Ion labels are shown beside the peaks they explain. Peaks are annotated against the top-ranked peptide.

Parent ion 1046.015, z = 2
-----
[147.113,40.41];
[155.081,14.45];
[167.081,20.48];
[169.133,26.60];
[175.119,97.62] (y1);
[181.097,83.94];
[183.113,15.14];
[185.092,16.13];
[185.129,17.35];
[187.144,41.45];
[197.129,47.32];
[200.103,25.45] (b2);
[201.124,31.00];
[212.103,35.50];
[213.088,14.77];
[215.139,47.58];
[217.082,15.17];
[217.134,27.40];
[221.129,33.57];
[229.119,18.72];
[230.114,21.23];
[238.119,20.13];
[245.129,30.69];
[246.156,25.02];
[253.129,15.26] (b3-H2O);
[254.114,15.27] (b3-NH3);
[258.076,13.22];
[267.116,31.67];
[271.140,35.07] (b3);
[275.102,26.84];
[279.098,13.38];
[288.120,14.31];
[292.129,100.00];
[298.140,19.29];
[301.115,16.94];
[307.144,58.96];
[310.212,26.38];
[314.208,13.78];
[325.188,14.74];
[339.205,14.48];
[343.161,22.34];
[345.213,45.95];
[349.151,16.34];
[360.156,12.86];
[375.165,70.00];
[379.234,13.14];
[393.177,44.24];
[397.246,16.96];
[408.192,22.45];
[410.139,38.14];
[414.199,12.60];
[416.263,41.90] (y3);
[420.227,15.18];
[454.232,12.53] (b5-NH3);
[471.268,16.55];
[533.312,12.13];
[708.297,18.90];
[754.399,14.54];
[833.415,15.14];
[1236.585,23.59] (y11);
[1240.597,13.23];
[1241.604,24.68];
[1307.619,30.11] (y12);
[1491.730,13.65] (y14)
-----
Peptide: QAALSEALASGISTEMDLQR [strong]
Chemical formula: C86H147N25O33S; Theoretical neutral mass: 2090.0314 Da; Matched intensity: 18%; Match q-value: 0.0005; Order taken from the database: Q1-A2, L4-E6, A7-L8, S10-D17, L18-Q19

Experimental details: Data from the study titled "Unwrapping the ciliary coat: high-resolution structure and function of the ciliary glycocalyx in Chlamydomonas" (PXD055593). Taxon: Chlamydomonas reinhardtii. Experimental condition: strain: M32; genotype: wild type; material: isolated cilia. Proteolytic enzyme: trypsin. The instrument in this experiment was Q Exactive HF; ions were fragmented by HCD.